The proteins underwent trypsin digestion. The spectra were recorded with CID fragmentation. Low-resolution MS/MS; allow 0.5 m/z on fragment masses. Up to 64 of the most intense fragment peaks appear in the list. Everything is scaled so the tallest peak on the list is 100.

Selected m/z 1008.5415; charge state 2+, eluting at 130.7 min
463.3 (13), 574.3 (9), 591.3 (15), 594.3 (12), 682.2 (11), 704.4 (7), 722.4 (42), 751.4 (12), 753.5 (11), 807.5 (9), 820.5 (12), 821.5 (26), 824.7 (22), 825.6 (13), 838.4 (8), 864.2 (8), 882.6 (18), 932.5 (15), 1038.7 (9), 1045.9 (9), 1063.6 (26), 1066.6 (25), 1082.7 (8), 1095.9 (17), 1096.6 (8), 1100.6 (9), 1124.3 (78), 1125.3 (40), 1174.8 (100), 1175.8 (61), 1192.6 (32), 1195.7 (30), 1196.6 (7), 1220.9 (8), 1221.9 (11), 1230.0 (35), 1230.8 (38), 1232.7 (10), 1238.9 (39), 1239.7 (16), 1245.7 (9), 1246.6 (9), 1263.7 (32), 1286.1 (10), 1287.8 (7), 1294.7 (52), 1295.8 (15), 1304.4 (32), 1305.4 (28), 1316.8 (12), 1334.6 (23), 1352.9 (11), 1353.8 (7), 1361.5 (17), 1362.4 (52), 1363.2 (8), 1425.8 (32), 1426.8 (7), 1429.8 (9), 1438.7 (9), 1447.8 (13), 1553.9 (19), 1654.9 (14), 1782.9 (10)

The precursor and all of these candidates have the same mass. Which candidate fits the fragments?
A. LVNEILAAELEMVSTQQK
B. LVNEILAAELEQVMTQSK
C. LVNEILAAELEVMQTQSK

LVNEILAAELEVMQTQSK, candidate C. Compare the matched b and y ions: 13 for A, 16 for B and 19 for C.

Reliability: 0.99
Peak assignments: 463.3 y4, 574.3 y5-17, 591.3 y5, 704.4 y6-18, 722.4 y6, 753.5 b7, 807.5 b8-17, 821.5 y7, 824.7 b8, 825.6 b8 13C, 932.5 y8-18, 1063.6 y9, 1066.6 b10, 1192.6 y10, 1195.7 b11, 1196.6 b11 13C, 1245.7 y11-18, 1246.6 y11-17, 1263.7 y11, 1294.7 b12, 1295.8 b12 13C, 1316.8 y12-18, 1334.6 y12, 1425.8 b13, 1426.8 b13 13C, 1429.8 y13-18, 1447.8 y13, 1553.9 b14, 1654.9 b15, 1782.9 b16